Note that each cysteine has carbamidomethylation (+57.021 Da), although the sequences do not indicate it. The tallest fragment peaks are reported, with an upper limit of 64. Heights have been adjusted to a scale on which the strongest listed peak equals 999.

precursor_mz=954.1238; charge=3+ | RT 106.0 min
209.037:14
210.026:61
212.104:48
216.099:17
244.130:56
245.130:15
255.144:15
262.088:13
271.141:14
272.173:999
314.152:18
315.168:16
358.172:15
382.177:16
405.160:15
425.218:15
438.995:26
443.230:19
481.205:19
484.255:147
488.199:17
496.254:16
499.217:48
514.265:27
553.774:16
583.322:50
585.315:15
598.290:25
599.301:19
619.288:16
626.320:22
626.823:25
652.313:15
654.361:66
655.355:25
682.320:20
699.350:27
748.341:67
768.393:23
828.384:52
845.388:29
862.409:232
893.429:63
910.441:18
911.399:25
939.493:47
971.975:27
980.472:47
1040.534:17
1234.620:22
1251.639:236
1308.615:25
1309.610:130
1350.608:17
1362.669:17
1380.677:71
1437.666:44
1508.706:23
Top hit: TAAAQAANYPFCTIEPNTGEVAVPDPR [99%]
Formula: C124H190N34O42S
Calculated monoisotopic mass: 2859.3498 Da
Mass error: -0.1 ppm
Matched intensity: 76%
Bonds covered: 14 of 26
Observed mass: 2859.350 Da
Assignments:
  272.173 y2 +PR
  484.255 y4 +PD
  583.322 y5 +V
  654.361 y6 +A
  939.493 y9 +GEV
  1040.534 y10 +T
  1251.639 y12 +PN
  626.320 y12 2+
  1380.677 y13 +E
  244.130 b3 +TAA
  315.168 b4 +A
  443.230 b5 +Q
  514.265 b6 +A
  699.350 b8 +AN
  862.409 b9 +Y
  255.144 y2-NH3
  1234.620 y12-NH3
  1362.669 y13-H2O
  425.218 b5-H2O
  496.254 b6-H2O
  682.320 b8-NH3
  845.388 b9-NH3
  212.104 internal PN
  216.099 internal NT
  245.130 internal PF
  262.088 internal CT
  271.141 internal AAQ
  405.160 internal PFC
  499.217 internal PNTGE
  598.290 internal PNTGEV
  748.341 internal PFCTIE
  626.823 y12 2+ isotope

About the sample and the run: Proteins were subjected to digestion with trypsin. Tandem mass spectra were obtained on Q Exactive.